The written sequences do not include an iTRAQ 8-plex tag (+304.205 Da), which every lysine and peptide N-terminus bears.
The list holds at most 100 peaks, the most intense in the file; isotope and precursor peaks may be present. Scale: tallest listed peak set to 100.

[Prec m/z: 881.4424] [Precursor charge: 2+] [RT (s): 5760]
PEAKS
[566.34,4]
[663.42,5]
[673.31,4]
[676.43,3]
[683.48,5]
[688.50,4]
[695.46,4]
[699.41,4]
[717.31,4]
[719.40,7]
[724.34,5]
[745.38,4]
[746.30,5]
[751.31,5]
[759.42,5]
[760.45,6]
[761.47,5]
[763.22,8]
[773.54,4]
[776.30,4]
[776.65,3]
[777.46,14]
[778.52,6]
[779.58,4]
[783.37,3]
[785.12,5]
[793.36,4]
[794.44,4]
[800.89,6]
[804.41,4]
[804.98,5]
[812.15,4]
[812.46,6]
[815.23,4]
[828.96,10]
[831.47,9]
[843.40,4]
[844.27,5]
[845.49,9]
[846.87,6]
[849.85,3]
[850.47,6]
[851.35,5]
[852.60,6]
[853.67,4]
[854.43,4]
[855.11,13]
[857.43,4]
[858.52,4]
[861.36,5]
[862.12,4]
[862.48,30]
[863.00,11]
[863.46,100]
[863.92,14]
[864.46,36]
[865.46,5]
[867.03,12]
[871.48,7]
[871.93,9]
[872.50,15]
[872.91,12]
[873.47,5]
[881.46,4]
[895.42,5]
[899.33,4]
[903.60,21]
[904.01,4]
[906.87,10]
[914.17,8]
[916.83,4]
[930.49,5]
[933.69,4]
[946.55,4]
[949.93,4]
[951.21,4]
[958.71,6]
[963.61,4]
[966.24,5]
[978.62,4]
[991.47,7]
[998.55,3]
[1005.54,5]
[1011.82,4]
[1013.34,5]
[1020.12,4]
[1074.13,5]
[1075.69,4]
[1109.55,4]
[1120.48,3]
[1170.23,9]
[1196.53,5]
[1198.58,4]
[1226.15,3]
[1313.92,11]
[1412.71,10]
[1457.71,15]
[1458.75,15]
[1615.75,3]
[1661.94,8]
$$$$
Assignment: GGFSASSLGGGFGGGSR [0.40]
Precursor neutral mass: 1760.870 Da
Fragment assignments: b3 at 566.34, b5 at 724.34, y9 at 751.31, a6 at 783.37, b6-H2O at 793.36, y10 at 864.46, y10 iso1 at 865.46, p-H2O++ at 872.50, y13 at 1109.55, y14 at 1196.53

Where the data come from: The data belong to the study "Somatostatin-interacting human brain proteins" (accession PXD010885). The specimen is from Homo sapiens. Sample conditions: material: brain frontal lobe extract; clinical group: non-dementia postmortem; extract: streptavidin affinity capture eluate with biotinylated somatostatin peptide baits; mixed baits: SST28, SST14, SST14Δ7–10 control. Protein digestion was performed with trypsin. Setup: Orbitrap Fusion ETD, CID. The fragment scans are low resolution (about ±0.5 m/z).